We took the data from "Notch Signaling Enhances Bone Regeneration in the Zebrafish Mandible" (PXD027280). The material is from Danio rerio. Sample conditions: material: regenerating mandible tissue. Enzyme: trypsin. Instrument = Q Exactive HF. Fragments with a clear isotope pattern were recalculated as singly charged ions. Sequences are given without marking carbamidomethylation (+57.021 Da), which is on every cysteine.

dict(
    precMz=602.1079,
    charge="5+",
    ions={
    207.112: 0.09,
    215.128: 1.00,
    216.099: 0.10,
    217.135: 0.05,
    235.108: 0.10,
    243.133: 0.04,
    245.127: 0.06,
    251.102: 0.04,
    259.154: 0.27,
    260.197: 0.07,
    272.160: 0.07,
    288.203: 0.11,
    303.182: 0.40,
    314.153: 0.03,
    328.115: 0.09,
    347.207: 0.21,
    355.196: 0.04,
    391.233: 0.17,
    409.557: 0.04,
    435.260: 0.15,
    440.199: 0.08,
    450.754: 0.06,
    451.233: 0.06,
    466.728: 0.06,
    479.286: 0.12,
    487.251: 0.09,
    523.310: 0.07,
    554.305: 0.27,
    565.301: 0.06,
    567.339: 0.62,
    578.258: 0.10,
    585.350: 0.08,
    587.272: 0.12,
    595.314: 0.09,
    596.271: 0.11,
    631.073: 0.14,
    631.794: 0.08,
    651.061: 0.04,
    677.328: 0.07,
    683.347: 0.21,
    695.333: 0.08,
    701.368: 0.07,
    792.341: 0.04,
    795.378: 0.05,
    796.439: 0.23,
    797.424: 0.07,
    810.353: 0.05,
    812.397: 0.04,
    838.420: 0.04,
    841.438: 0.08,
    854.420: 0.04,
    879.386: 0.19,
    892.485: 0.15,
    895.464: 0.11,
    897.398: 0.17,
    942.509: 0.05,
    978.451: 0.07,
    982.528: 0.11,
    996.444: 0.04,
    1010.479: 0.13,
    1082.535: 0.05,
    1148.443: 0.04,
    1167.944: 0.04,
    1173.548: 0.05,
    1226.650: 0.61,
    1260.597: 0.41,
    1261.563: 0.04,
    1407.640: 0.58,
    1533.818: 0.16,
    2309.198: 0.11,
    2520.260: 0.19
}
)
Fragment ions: 272.160 [b3], 288.203 [y2], 328.115 [internal PDD], 355.196 [b4-18], 409.557 [y10^3], 487.251 [b5], 554.305 [y4], 565.301 [y9^2], 683.347 [y5], 796.439 [y6], 892.485 [y15^2], 982.528 [y8], 1226.650 [y10], 1533.818 [y13], 2520.260 [y21]
Likeliest peptide: SAITNPDDFYVHLHGLPFSVLEHEIR
Probability: 0.90
PTMs: none
Molecular formula: C138H204N36O40
Precursor mass error: -0.1 ppm
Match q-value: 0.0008
Protein: RNA binding motif protein 12 (rbm12, Q6XLI5)
Position in protein: 294-319
Neutral mass: 3005.503 Da